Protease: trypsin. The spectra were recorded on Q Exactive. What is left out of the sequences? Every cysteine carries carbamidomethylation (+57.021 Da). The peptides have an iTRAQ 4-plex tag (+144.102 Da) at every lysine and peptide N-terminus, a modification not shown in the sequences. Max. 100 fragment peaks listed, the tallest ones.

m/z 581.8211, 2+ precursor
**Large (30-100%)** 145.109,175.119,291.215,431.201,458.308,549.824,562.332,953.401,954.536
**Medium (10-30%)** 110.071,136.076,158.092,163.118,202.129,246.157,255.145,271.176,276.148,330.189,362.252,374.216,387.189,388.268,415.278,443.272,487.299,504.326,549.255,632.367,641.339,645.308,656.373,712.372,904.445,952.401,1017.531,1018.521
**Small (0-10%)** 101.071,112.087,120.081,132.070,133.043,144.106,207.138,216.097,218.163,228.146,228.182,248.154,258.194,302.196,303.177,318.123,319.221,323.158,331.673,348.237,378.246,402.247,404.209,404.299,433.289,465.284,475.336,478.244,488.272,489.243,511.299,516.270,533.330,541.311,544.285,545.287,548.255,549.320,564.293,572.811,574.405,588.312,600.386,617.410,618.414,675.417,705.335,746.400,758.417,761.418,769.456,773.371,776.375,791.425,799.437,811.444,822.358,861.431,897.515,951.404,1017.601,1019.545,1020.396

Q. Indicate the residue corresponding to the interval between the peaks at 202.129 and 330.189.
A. The two peaks differ by 128.060; this matches glutamine (Q), residue mass 128.059.

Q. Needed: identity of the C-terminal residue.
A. Arginine, written R.

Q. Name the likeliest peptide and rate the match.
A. GQIM(ox)DAVIR, probability 0.99

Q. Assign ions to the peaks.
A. y1 = 175.119 | y4 = 458.308 | b1 = 202.129 | b2 = 330.189 | b3 = 443.272 | b5 = 705.335 | b6 = 776.375 | y1-NH3 = 158.092 | y2-NH3 = 271.176 | y6-CH4SO = 656.373 | y7-CH4SO = 769.456 | y8-CH4SO = 897.515 | b5-CH4SO = 641.339 | b6-CH4SO = 712.372 | b7-CH4SO = 811.444 | a2 = 302.196 | a3 = 415.278 | precursor-CH4SO++ = 549.824 | precursor-H2O++ = 572.811 | imm. Q = 101.071 | imm. R-NH3 = 112.087 | cleaved tag = 145.109

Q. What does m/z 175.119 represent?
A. m/z 175.119: y1, the last residue (R), charge 1+.